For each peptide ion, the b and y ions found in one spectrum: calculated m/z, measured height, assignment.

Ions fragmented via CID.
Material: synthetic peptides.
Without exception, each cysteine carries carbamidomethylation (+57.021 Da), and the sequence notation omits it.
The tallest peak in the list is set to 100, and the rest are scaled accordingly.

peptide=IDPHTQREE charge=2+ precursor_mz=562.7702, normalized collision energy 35
productMz=400.188; h=2; assignment=y6^2
productMz=448.715; h=100; assignment=y7^2
productMz=489.244; h=2; assignment=b8^2
productMz=506.228; h=2; assignment=y8^2
productMz=662.310; h=5; assignment=y5
productMz=896.422; h=2; assignment=y7

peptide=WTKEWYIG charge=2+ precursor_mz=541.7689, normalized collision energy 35
productMz=189.123; h=12; assignment=y2
productMz=288.134; h=6; assignment=b2
productMz=352.187; h=7; assignment=y3
productMz=366.179; h=1; assignment=b5^2
productMz=416.229; h=5; assignment=b3
productMz=447.711; h=17; assignment=b6^2
productMz=504.253; h=100; assignment=b7^2
productMz=667.309; h=2; assignment=y5
productMz=731.351; h=9; assignment=b5
productMz=795.404; h=16; assignment=y6
productMz=894.414; h=54; assignment=b6
productMz=896.451; h=5; assignment=y7

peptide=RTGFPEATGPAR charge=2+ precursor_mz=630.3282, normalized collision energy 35
productMz=258.156; h=1; assignment=b2
productMz=286.661; h=2; assignment=y6^2
productMz=315.178; h=2; assignment=b3
productMz=343.209; h=4; assignment=y3
productMz=399.709; h=4; assignment=y8^2
productMz=400.230; h=11; assignment=y4
productMz=459.227; h=1; assignment=b9^2
productMz=462.246; h=27; assignment=b4
productMz=473.243; h=2; assignment=y9^2
productMz=501.278; h=13; assignment=y5
productMz=507.754; h=2; assignment=b10^2
productMz=543.272; h=2; assignment=b11^2
productMz=552.278; h=1; assignment=y11^2
productMz=559.299; h=3; assignment=b5
productMz=572.315; h=100; assignment=y6
productMz=688.341; h=85; assignment=b6
productMz=701.358; h=4; assignment=y7
productMz=759.378; h=21; assignment=b7
productMz=798.410; h=43; assignment=y8
productMz=860.426; h=24; assignment=b8
productMz=917.448; h=37; assignment=b9
productMz=945.479; h=7; assignment=y9
productMz=1002.500; h=21; assignment=y10
productMz=1014.500; h=1; assignment=b10
productMz=1085.537; h=41; assignment=b11
productMz=1103.548; h=51; assignment=y11

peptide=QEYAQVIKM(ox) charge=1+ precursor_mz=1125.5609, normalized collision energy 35
productMz=407.232; h=26; assignment=y3
productMz=421.172; h=7; assignment=b3
productMz=492.209; h=12; assignment=b4
productMz=506.301; h=16; assignment=y4
productMz=620.267; h=14; assignment=b5
productMz=634.359; h=7; assignment=y5
productMz=705.396; h=19; assignment=y6
productMz=719.336; h=58; assignment=b6
productMz=832.420; h=100; assignment=b7
productMz=868.460; h=44; assignment=y7
productMz=960.515; h=26; assignment=b8
productMz=997.502; h=5; assignment=y8

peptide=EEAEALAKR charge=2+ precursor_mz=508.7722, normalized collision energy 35
productMz=175.119; h=14; assignment=y1
productMz=259.092; h=14; assignment=b2
productMz=279.690; h=7; assignment=y5^2
productMz=303.214; h=14; assignment=y2
productMz=330.130; h=7; assignment=b3
productMz=374.251; h=50; assignment=y3
productMz=379.730; h=100; assignment=y7^2
productMz=444.251; h=36; assignment=y8^2
productMz=487.335; h=43; assignment=y4
productMz=558.372; h=64; assignment=y5
productMz=687.415; h=21; assignment=y6
productMz=758.452; h=50; assignment=y7

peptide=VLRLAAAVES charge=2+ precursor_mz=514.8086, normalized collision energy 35
productMz=235.092; h=12; assignment=y2
productMz=334.161; h=7; assignment=y3
productMz=348.232; h=2; assignment=b7^2
productMz=369.261; h=3; assignment=b3
productMz=397.766; h=15; assignment=b8^2
productMz=405.198; h=10; assignment=y4
productMz=462.287; h=100; assignment=b9^2
productMz=476.235; h=5; assignment=y5
productMz=482.345; h=2; assignment=b4
productMz=553.382; h=8; assignment=b5
productMz=624.419; h=10; assignment=b6
productMz=660.356; h=2; assignment=y7
productMz=695.456; h=23; assignment=b7
productMz=794.525; h=61; assignment=b8
productMz=816.457; h=2; assignment=y8
productMz=923.567; h=3; assignment=b9

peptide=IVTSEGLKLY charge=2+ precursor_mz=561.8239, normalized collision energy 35
productMz=182.081; h=30; assignment=y1
productMz=213.160; h=25; assignment=b2
productMz=295.165; h=36; assignment=y2
productMz=314.207; h=7; assignment=b3
productMz=401.239; h=3; assignment=b4
productMz=405.224; h=3; assignment=y7^2
productMz=414.745; h=8; assignment=b8^2
productMz=423.260; h=30; assignment=y3
productMz=455.748; h=15; assignment=y8^2
productMz=471.287; h=42; assignment=b9^2
productMz=505.282; h=7; assignment=y9^2
productMz=530.282; h=19; assignment=b5
productMz=536.344; h=5; assignment=y4
productMz=587.304; h=3; assignment=b6
productMz=593.366; h=34; assignment=y5
productMz=700.388; h=23; assignment=b7
productMz=722.408; h=9; assignment=y6
productMz=809.440; h=17; assignment=y7
productMz=828.483; h=47; assignment=b8
productMz=910.488; h=100; assignment=y8
productMz=941.567; h=84; assignment=b9
productMz=1009.556; h=2; assignment=y9

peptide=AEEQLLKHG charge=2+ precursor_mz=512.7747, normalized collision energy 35
productMz=201.087; h=49; assignment=b2
productMz=213.098; h=85; assignment=y2
productMz=284.184; h=2; assignment=y5^2
productMz=330.130; h=17; assignment=b3
productMz=341.193; h=36; assignment=y3
productMz=348.214; h=9; assignment=y6^2
productMz=406.729; h=4; assignment=b7^2
productMz=412.735; h=100; assignment=y7^2
productMz=454.277; h=51; assignment=y4
productMz=458.188; h=23; assignment=b4
productMz=475.259; h=30; assignment=b8^2
productMz=477.256; h=51; assignment=y8^2
productMz=567.361; h=43; assignment=y5
productMz=571.272; h=34; assignment=b5
productMz=684.356; h=36; assignment=b6
productMz=695.420; h=28; assignment=y6
productMz=812.451; h=4; assignment=b7
productMz=824.462; h=45; assignment=y7

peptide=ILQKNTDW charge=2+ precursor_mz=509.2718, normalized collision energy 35
productMz=205.097; h=21; assignment=y1
productMz=227.175; h=33; assignment=b2
productMz=242.168; h=1; assignment=b4^2
productMz=320.124; h=7; assignment=y2
productMz=349.713; h=1; assignment=b6^2
productMz=355.234; h=12; assignment=b3
productMz=396.188; h=13; assignment=y6^2
productMz=407.227; h=14; assignment=b7^2
productMz=421.172; h=2; assignment=y3
productMz=452.730; h=14; assignment=y7^2
productMz=483.329; h=9; assignment=b4
productMz=535.215; h=4; assignment=y4
productMz=597.372; h=5; assignment=b5
productMz=663.310; h=28; assignment=y5
productMz=698.420; h=10; assignment=b6
productMz=791.368; h=100; assignment=y6
productMz=813.446; h=56; assignment=b7
productMz=904.452; h=6; assignment=y7

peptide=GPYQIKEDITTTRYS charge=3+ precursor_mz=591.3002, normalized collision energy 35
productMz=269.113; h=6; assignment=y2
productMz=314.158; h=7; assignment=y5^2
productMz=318.145; h=5; assignment=b3
productMz=344.195; h=1; assignment=b6^2
productMz=364.682; h=12; assignment=y6^2
productMz=408.716; h=2; assignment=b7^2
productMz=421.224; h=3; assignment=y7^2
productMz=425.214; h=11; assignment=y3
productMz=446.203; h=10; assignment=b4
productMz=466.230; h=20; assignment=b8^2
productMz=478.738; h=10; assignment=y8^2
productMz=522.772; h=22; assignment=b9^2
productMz=526.262; h=54; assignment=y4
productMz=543.259; h=6; assignment=y9^2
productMz=559.287; h=35; assignment=b5
productMz=573.295; h=75; assignment=b10^2
productMz=607.307; h=9; assignment=y10^2
productMz=623.819; h=7; assignment=b11^2
productMz=627.310; h=72; assignment=y5
productMz=663.849; h=21; assignment=y11^2
productMz=674.343; h=4; assignment=b12^2
productMz=687.382; h=5; assignment=b6
productMz=727.878; h=10; assignment=y12^2
productMz=728.357; h=100; assignment=y6
productMz=752.394; h=46; assignment=b13^2
productMz=809.410; h=21; assignment=y13^2
productMz=816.425; h=4; assignment=b7
productMz=833.925; h=24; assignment=b14^2
productMz=841.441; h=5; assignment=y7
productMz=857.936; h=1; assignment=y14^2
productMz=931.452; h=15; assignment=b8
productMz=956.468; h=2; assignment=y8
productMz=1044.536; h=20; assignment=b9
productMz=1145.584; h=3; assignment=b10

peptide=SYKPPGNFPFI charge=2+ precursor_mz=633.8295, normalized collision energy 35
productMz=251.103; h=7; assignment=b2
productMz=279.170; h=3; assignment=y2
productMz=376.223; h=40; assignment=y3
productMz=379.198; h=13; assignment=b3
productMz=446.222; h=2; assignment=b8^2
productMz=476.250; h=4; assignment=b4
productMz=494.748; h=7; assignment=b9^2
productMz=508.782; h=30; assignment=y9^2
productMz=523.292; h=18; assignment=y4
productMz=568.282; h=20; assignment=b10^2
productMz=590.313; h=4; assignment=y10^2
productMz=694.356; h=1; assignment=y6
productMz=744.367; h=12; assignment=b7
productMz=791.409; h=5; assignment=y7
productMz=888.461; h=100; assignment=y8
productMz=891.436; h=48; assignment=b8
productMz=1016.556; h=32; assignment=y9
productMz=1135.557; h=2; assignment=b10

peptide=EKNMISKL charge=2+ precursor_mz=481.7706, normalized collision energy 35
productMz=260.197; h=27; assignment=y2
productMz=347.229; h=45; assignment=y3
productMz=416.223; h=100; assignment=b7^2
productMz=417.249; h=73; assignment=y7^2
productMz=460.313; h=45; assignment=y4
productMz=591.353; h=18; assignment=y5
productMz=616.312; h=9; assignment=b5
productMz=703.344; h=9; assignment=b6
productMz=705.396; h=55; assignment=y6
productMz=831.439; h=27; assignment=b7